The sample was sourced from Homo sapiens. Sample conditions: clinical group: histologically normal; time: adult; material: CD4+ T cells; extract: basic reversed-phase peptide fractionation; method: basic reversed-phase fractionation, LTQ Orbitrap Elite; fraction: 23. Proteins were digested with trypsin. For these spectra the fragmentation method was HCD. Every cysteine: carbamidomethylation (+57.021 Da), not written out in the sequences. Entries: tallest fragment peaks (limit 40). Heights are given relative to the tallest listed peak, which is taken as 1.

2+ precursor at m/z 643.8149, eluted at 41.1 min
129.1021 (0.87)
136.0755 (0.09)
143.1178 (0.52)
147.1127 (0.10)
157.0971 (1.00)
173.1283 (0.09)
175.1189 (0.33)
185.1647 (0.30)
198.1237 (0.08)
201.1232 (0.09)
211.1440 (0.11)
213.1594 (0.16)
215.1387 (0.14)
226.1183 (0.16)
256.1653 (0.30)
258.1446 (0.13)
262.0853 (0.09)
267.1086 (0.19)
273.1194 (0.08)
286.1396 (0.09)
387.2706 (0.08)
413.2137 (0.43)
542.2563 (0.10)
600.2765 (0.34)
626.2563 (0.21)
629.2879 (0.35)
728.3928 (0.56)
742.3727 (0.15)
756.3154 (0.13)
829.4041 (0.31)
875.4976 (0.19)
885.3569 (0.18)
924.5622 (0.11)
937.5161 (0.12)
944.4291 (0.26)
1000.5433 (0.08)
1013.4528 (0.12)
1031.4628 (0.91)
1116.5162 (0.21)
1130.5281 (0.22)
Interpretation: [Carbamyl]-LVSDSLSEHEK
Confidence in the match: almost certain, 99%
Alternative assignments: nothing close
Mods: carbamylation on the N-terminus; Elemental formula: C53H87N15O22; Precursor error: +0.2 ppm; Matched intensity: 56%; Protein: Zinc finger RNA-binding protein (ZFR, Q96KR1); Position in protein: 757-767; Order taken from the database: H9-E10
Identified fragments: 129.1021 a_1+; 147.1127 y_1+; 157.0971 b_1+; 173.1283 int. SL-CO; 201.1232 int. SL; 256.1653 b_2+; 258.1446 y_2-H2O+; 267.1086 int. EH; 413.2137 y_3+; 542.2563 y_4+; 629.2879 y_5+; 742.3727 y_6+; 829.4041 y_7+; 944.4291 y_8+; 1013.4528 y_9-H2O+; 1031.4628 y_9+; 1130.5281 y_10+